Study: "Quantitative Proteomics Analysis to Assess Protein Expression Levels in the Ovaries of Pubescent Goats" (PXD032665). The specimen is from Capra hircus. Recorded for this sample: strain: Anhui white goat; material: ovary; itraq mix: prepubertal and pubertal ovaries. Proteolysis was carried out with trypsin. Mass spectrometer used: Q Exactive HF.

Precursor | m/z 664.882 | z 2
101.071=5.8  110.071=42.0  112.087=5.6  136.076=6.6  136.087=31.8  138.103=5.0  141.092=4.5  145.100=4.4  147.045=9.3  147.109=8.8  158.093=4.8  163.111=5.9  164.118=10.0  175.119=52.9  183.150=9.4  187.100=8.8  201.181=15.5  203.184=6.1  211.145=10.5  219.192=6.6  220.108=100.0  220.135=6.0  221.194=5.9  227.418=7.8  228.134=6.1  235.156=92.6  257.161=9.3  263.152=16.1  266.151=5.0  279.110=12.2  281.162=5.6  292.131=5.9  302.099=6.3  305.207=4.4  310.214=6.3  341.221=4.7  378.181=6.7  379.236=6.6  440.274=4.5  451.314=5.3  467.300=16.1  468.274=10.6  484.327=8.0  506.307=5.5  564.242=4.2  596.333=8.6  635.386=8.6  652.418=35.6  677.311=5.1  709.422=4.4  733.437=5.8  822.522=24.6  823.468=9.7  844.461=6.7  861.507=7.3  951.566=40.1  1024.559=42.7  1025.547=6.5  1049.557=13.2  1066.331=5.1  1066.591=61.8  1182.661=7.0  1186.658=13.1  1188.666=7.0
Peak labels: 175.119 (y_1 +R), 506.307 (y_4 +LFA), 733.437 (y_6 +LN), 861.507 (y_7 +Q), 468.274 (b_1 +(+304.21)-Y), 596.333 (b_2 +Q), 709.422 (b_3 +L), 823.468 (b_4 +N), 158.093 (y_1-NH3), 844.461 (y_7-NH3), 1066.591 (b_6-NH3), 440.274 (a_1), 341.221 (LNL internal), 101.071 (imm(Q)), 112.087 (imm(R-NH3)), 136.076 (imm(Y))
Top hit: (+304.21)-YQLNLFAR (confidence 95%)
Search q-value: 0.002
Neutral mass: 1327.749 Da
Order not shown by the fragments: L5-A7